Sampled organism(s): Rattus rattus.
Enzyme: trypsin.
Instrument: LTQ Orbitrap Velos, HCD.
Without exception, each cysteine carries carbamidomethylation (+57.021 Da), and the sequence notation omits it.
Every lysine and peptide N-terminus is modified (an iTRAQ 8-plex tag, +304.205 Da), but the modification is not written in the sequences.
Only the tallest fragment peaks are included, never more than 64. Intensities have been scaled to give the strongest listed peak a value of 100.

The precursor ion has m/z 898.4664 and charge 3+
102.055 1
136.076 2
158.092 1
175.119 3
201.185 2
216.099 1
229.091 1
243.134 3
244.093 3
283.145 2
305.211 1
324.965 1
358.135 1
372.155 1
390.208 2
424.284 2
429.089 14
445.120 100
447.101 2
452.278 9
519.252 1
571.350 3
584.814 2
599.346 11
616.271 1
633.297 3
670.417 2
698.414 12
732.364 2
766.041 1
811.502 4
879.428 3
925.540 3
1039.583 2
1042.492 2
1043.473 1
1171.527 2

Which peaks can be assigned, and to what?
175.12: y(1)
390.21: y(3)
519.25: y(4)
633.30: y(5)
732.36: y(6)
879.43: y(7)
1042.49: y(8)
1171.53: y(9)
452.28: b(1)
599.35: b(2)
698.41: b(3)
811.50: b(4)
925.54: b(5)
1039.58: b(6)
158.09: y(1)-NH3
616.27: y(5)-NH3
424.28: a(1)
571.35: a(2)
670.42: a(3)
358.14: internal-NNE
372.16: internal-NEQ
102.06: imm E
136.08: imm Y
305.21: tag ion

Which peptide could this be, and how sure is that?
FFVLNNEAGLLEYFVNEQSR
Reliability: firm, 99%

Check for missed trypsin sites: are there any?
Count: 0.

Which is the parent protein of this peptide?
Oxysterol-binding protein (Osbpl11, A6IRL8, Rattus norvegicus), residues 90 to 109.